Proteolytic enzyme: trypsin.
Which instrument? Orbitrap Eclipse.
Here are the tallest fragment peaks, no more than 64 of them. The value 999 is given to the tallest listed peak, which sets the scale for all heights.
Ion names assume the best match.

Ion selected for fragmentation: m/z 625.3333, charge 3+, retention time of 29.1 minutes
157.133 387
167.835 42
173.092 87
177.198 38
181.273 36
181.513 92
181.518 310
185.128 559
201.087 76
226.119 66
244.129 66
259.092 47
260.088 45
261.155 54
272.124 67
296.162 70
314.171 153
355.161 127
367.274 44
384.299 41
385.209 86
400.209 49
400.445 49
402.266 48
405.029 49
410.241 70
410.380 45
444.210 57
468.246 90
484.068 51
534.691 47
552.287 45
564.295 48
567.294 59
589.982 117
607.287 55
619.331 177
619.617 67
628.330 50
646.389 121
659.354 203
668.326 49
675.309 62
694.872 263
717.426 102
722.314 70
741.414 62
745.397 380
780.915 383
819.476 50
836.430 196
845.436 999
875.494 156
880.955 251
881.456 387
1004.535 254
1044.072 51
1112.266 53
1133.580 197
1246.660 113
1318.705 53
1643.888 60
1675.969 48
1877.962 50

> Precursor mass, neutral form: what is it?
The m/z less the proton mass (1.00728), all multiplied by 3, is 1872.978 Da.

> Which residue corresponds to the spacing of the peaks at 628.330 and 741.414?
The observed gap, 113.084, agrees with the residue mass of leucine or isoleucine (L/I), 113.084.

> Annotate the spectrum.
- a2, 157.133
- internal-AT, 173.092
- b2, 185.128
- internal-AE, 201.087
- y2-NH3, 244.129
- internal-EE, 259.092
- y2, 261.155
- internal-AEA, 272.124
- b3-H2O, 296.162
- b3, 314.171
- b4, 385.209
- b5-H2O, 468.246
- y11²⁺, 567.294
- precursor-H2O³⁺, 619.331
- b7, 628.330
- y6, 646.389
- y13²⁺, 659.354
- y14²⁺, 694.872
- y7, 717.426
- b8, 741.414
- y15²⁺, 745.397
- y16²⁺, 780.915
- y17-H2O²⁺, 836.430
- y17²⁺, 845.436
- y9, 875.494
- y18²⁺, 880.955
- y18²⁺ iso1, 881.456
- y10, 1004.535
- y11, 1133.580
- y12, 1246.660

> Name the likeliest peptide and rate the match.
1. LAEATAALEEGTASGKLNK (confident)

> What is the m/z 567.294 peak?
m/z 567.294, ion y11²⁺, the last 11 residues (EEGTASGKLNK), charge 2+.

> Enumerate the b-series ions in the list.
b2, b3, b4, b7 and b8.

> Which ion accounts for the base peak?
The signal at m/z 845.436 corresponds to y17²⁺, namely the last 17 residues (EATAALEEGTASGKLNK), charge 2+.